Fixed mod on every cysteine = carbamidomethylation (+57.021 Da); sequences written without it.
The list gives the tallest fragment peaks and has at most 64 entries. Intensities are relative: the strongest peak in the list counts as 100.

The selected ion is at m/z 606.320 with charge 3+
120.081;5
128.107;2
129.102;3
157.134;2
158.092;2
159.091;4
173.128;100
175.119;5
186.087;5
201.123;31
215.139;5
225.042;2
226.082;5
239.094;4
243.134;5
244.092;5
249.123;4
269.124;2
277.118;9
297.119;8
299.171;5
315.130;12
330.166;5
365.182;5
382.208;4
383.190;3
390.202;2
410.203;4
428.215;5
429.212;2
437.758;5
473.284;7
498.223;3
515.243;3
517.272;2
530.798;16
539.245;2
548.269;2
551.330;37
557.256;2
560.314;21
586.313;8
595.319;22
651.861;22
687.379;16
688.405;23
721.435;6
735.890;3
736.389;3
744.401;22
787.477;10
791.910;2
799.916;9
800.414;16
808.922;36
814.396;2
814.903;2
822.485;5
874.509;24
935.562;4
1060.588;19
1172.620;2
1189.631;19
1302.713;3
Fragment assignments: y1 +R 175.119; y4 +GQI 473.284; y5 +S 560.314; y6 +K 688.405; y7 +V 787.477; y8 +S 874.509; y8^2+ 437.758; y9 +W 1060.588; y9^2+ 530.798; y10 +E 1189.631; y10^2+ 595.319; y11 +I 1302.713; y11^2+ 651.861; y12^2+ +A 687.379; y13^2+ +N 744.401; y14^2+ +E 808.922; b2 +SL 201.123; b3 +E 330.166; b5 +NA 515.243; y1-NH3 158.092; y10-H2O^2+ 586.313; y13-NH3^2+ 735.890; y14-H2O^2+ 799.916; y14-NH3^2+ 800.414; b5-NH3 498.223; a2 173.128; int(NA) 186.087; int(LE-CO) 215.139; int(EN-H2O) 226.082; int(LE) 243.134; int(EN) 244.092; int(ENA-H2O) 297.119; int(NAI) 299.171; int(ENA) 315.130; int(LENA) 428.215; int(IEW) 429.212; W immonium 159.091; y13-NH3^2+ isotope 736.389
Peptide matches: {"SLENAIEWSVKSGQIR": "90%"}
Modified residues: none
Backbone bonds with an ion: 12 of 15
Precursor neutral mass: 1815.938 Da
Order not shown by the fragments: S1-L2, G13-I15

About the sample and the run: Species: Homo sapiens. enzyme=trypsin. Frag. method: HCD.